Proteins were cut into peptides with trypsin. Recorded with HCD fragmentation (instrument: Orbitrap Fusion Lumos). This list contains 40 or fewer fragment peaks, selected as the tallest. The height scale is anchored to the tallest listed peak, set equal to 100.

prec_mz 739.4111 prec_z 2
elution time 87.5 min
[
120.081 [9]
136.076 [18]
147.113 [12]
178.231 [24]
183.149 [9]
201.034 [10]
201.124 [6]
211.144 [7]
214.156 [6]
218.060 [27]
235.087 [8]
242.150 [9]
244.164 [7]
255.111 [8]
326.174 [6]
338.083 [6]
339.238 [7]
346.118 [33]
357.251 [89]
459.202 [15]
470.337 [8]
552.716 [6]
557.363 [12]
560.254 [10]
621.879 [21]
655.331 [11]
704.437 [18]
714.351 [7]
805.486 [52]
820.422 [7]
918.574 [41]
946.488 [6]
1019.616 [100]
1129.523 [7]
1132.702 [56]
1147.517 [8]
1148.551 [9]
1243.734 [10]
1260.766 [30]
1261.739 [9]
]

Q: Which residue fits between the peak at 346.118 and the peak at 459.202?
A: Spacing 113.084 -> leucine or isoleucine (L/I), residue mass 113.084.

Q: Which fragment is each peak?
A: 147.113: y(1) +K, 357.251: y(3) +PI, 470.337: y(4) +I, 557.363: y(5) +S, 704.437: y(6) +F, 805.486: y(7) +T, 918.574: y(8) +L, 1019.616: y(9) +T, 1132.702: y(10) +L, 1260.766: y(11) +Q, 218.060: b(2) +GC(cam), 346.118: b(3) +Q, 459.202: b(4) +L, 560.254: b(5) +T, 339.238: y(3)-H2O, 1243.734: y(11)-NH3, 621.879: y(11)-H2O(2+), 655.331: b(6)-H2O, 183.149: internal IP-CO, 201.124: internal SI, 211.144: internal IP, 214.156: internal QL-CO, 242.150: internal QL, 120.081: immonium F

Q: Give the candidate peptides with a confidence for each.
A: GC(cam)QLTLTFSIPIK
Estimated confidence: 99%

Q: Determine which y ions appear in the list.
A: y1, y3, y4, y5, y6, y7, y8, y9, y10 and y11.

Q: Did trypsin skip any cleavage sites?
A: None.

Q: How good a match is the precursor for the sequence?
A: The theoretical value, m/z 739.4078, yields a relative error of +4.5 ppm.